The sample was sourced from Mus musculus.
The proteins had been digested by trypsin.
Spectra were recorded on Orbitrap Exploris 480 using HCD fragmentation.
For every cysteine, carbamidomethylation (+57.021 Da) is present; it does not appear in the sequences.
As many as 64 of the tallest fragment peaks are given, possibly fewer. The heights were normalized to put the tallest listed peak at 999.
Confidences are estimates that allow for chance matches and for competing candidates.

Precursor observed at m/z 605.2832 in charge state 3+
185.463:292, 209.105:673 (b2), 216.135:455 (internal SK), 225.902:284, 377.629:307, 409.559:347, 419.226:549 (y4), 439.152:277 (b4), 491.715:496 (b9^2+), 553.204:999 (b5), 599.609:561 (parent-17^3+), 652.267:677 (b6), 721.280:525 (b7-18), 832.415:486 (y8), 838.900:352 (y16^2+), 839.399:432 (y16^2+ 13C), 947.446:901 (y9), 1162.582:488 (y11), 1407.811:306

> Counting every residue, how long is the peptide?
Number of residues: 17.

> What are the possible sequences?
HADDNVSKDGQEVTGNK
Confidence in the match: confident, 99%
Alternative assignments: none

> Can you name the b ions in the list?
b2, b4, b5, b6 and b9.

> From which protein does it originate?
Rho GTPase-activating protein 6 (Arhgap6, O54834), residues 534 to 550.